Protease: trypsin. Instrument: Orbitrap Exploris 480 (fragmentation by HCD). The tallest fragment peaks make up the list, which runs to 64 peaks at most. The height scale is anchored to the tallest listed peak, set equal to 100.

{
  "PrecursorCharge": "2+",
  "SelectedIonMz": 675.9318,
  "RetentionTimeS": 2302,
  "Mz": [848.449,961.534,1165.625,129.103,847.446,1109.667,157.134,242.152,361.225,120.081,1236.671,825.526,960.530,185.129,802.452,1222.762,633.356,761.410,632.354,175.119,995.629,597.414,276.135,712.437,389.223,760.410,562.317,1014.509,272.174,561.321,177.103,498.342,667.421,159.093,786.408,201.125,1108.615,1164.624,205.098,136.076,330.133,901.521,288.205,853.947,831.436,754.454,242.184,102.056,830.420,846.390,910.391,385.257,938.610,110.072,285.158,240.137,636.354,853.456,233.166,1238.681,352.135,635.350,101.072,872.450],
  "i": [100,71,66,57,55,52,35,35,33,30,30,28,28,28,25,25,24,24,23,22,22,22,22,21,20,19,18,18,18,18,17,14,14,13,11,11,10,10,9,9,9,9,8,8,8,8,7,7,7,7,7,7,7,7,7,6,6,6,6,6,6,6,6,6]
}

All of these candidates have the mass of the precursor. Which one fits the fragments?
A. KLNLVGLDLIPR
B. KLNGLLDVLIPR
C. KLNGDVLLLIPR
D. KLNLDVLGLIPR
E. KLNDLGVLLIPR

B
How many b and y ions match? 8 for A, 13 for B, 9 for C, 8 for D and 8 for E.

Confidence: 99%
Peak labels:
175.119  y1
272.174  y2
385.257  y3
498.342  y4
597.414  y5
712.437  y6
825.526  y7
938.610  y8
995.629  y9
1109.667  y10
1222.762  y11
242.184  b2
754.454  b7
667.421  p-NH3++
285.158  internal-LNG